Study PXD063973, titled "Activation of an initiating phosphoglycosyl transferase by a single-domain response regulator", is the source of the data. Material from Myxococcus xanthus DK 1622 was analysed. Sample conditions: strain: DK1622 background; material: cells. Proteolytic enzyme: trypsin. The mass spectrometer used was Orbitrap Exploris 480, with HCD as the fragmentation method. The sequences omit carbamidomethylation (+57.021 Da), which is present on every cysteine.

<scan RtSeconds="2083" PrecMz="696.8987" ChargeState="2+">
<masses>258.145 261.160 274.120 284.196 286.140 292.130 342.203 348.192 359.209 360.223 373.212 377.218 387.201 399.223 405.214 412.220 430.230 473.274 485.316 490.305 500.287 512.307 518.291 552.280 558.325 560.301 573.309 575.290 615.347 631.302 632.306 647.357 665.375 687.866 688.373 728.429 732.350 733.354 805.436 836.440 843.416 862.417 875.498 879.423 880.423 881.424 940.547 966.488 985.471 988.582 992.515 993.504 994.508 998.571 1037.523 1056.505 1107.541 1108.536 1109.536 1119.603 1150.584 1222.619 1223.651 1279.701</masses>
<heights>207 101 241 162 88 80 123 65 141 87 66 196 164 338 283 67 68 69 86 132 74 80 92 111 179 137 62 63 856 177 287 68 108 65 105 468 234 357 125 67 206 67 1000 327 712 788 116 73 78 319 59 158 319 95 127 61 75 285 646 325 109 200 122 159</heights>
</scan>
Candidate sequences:
  IGSFIFLGPTGVGK [85%]
  IGSFLFLGPTGVGK [10%]
PTMs: none
Molecular formula: C67H105N15O17
Matched intensity: 38%
Backbone bonds with an ion: 8 of 13
Precursor neutral mass: 1391.783 Da
Residues the ladder does not order: G2-S3, P9-T10, G11-K14
Annotated peaks under the best match:
- b3, 258.145
- internal GSF-H2O, 274.120
- internal GSF, 292.130
- internal SFI, 348.192
- y4, 360.223
- a4, 377.218
- b4-H2O, 387.201
- b4, 405.214
- internal PTGVG, 412.220
- a5, 490.305
- b5-H2O, 500.287
- b5, 518.291
- y6, 558.325
- y7, 615.347
- b6-H2O, 647.357
- b6, 665.375
- y8, 728.429
- y9, 875.498
- y10, 988.582
- y13, 1279.701